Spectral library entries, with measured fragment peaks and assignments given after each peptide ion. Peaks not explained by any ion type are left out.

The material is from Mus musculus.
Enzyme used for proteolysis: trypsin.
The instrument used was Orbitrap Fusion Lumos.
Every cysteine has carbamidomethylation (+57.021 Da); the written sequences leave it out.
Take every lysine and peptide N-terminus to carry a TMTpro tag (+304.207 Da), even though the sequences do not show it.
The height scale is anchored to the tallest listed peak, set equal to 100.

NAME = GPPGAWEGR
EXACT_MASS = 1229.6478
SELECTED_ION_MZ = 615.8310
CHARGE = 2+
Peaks
158.092 (rel. 31) <y1-NH3>
159.091 (rel. 59) <imm W>
175.118 (rel. 60) <y1>
215.113 (rel. 15) <y2-NH3>
226.118 (rel. 19) <internal PGA>
232.140 (rel. 100) <y2>
252.134 (rel. 23) <internal PPG>
305.214 (rel. 23) <whole tag>
323.171 (rel. 42) <internal PPGA>
362.235 (rel. 54) <b1>
509.250 (rel. 18) <internal PPGAW>
541.240 (rel. 17) <internal PGAWE>
547.261 (rel. 13) <y4>
613.362 (rel. 28) <b4>
638.293 (rel. 29) <internal PPGAWE>
656.404 (rel. 23) <a5>
675.320 (rel. 13) <y6>
684.399 (rel. 56) <b5>
755.346 (rel. 17) <y7-NH3>
772.372 (rel. 27) <y7>
852.398 (rel. 53) <y8-NH3>
869.425 (rel. 43) <y8>
//
Conf.: 0.99

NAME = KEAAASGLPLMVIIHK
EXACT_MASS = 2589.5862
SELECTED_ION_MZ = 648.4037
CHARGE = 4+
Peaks
110.071 (rel. 13) <imm H>
305.214 (rel. 23) <whole tag>
451.319 (rel. 100) <y1>
588.378 (rel. 36) <y2>
701.462 (rel. 12) <y3>
1223.722 (rel. 48) <b7>
1308.812 (rel. 11) <a8>
1336.807 (rel. 85) <b8>
1433.859 (rel. 8) <b9>
1546.943 (rel. 38) <b10>
1677.982 (rel. 10) <b11>
//
Conf.: 0.99

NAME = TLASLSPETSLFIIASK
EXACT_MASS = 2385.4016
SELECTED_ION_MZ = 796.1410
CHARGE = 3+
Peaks
120.080 (rel. 38) <imm F>
199.107 (rel. 6) <internal PE-CO>
227.102 (rel. 20) <internal PE>
305.214 (rel. 23) <whole tag>
310.139 (rel. 15) <internal PET-H2O>
328.149 (rel. 8) <internal PET>
451.319 (rel. 57) <y1>
519.343 (rel. 6) <b2>
538.351 (rel. 33) <y2>
590.381 (rel. 14) <b3>
609.387 (rel. 29) <y3>
659.404 (rel. 7) <b4-H2O>
677.414 (rel. 15) <b4>
722.471 (rel. 20) <y4>
772.487 (rel. 9) <b5-H2O>
790.497 (rel. 26) <b5>
859.518 (rel. 22) <b6-H2O>
877.529 (rel. 100) <b6>
1103.623 (rel. 10) <b8>
1273.692 (rel. 22) <b10-H2O>
//
Conf.: 0.99